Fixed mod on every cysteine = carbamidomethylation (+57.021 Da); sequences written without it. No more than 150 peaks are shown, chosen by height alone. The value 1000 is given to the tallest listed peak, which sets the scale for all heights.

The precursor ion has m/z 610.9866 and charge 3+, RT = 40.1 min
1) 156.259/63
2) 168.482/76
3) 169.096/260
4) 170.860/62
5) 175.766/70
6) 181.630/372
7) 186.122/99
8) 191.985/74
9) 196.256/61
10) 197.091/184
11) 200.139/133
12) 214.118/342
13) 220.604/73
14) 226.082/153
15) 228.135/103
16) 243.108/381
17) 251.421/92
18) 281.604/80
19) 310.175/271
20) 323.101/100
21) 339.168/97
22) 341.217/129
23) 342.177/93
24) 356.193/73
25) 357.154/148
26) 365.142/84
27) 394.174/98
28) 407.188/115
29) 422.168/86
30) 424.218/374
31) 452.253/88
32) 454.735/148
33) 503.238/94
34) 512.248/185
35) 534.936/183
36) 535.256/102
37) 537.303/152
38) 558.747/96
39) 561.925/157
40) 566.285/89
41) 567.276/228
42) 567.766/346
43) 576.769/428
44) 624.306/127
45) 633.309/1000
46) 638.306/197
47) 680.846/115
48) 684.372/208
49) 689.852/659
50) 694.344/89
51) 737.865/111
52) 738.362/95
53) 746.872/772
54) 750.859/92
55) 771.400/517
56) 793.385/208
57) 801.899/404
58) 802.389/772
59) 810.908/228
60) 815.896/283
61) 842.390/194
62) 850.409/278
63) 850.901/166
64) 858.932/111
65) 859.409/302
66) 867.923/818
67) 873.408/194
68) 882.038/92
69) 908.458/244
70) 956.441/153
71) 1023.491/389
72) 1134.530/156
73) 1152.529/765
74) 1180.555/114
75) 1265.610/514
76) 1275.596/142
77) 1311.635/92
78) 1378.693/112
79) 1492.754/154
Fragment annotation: no assignments
Peptide: no reliable match
Precursor neutral mass: 1829.938 Da

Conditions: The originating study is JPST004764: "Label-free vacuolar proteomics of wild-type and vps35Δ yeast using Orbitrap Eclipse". Origin (species): Saccharomyces cerevisiae. Experimental condition: strain: BY4741; material: isolated vacuoles; genotype: vps35 deletion; time: stationary phase. The proteins underwent trypsin digestion. Mass spectrometer Orbitrap Eclipse, fragmentation HCD.